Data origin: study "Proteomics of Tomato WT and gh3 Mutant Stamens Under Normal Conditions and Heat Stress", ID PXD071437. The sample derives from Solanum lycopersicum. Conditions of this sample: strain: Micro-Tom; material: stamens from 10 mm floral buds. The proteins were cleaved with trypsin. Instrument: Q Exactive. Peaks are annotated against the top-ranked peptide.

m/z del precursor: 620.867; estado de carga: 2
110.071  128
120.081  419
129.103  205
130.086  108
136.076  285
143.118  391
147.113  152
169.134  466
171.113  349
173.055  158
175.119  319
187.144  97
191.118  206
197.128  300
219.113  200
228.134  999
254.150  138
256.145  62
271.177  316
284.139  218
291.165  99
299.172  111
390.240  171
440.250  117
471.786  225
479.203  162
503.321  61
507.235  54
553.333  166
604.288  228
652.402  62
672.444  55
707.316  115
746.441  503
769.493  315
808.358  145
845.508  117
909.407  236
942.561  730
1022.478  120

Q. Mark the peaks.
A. b3 (228.13); y10 (942.56); y8 (746.44); int PV-CO (169.13); a2 (143.12); b2 (171.11); a4 (271.18); int PV (197.13); y10++ (471.79); y1-H2O (129.10); y4 (390.24); int PVGSVI (553.33); y1 (147.11); int PVG (254.15); y9 (845.51); int PVGSV (440.25); b4 (299.17); y1-NH3 (130.09); y3 (291.17); y5 (503.32)

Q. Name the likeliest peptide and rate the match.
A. {"GLGAPVGSVIVGSK": 0.99}
Another precursor seems to contribute: AFLTTLDGSC[Carbamidomethyl]R, charge 2, m/z 620.80; its peaks: y1 (175.12); b2 (219.11); y4 (479.20); y6 (707.32); y7 (808.36); y8 (909.41)